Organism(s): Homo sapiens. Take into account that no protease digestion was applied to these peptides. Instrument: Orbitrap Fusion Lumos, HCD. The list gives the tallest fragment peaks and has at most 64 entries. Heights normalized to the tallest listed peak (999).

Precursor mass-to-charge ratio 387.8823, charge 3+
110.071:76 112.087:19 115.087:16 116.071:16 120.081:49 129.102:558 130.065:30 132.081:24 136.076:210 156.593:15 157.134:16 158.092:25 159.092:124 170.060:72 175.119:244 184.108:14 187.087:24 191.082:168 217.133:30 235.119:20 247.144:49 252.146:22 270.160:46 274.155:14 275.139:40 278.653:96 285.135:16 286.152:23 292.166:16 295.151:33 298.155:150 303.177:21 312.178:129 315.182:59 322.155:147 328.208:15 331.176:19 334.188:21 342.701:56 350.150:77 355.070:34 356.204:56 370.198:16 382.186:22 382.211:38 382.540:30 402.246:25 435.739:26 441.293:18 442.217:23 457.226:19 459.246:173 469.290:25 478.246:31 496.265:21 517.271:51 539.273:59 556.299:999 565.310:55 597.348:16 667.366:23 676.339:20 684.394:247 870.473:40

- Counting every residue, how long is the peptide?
  8 residues long.

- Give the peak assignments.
  y1	175.119
y2	312.178
y2^2	156.593
y3	459.246
y4	556.299
y4^2	278.653
y5	684.394
y5^2	342.701
y6	870.473
y6^2	435.739
y7^2	517.271
b2	292.166
b3	478.246
y1-NH3	158.092
y2-NH3	295.151
y3-NH3	442.217
y4-NH3	539.273
y5-NH3	667.366
y5-NH3^2	334.188
b2-H2O	274.155
b2-NH3	275.139
precursor-NH3^3	382.211
internal FH	285.135
internal WK	315.182
internal YW-CO	322.155
internal YW	350.150
internal PFH	382.186
immonium H	110.071
immonium R-NH3	112.087
immonium F	120.081
immonium Y	136.076
immonium W	159.092

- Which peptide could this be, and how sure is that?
  KYWKPFHR
Confidence: 99%
Close rivals: none close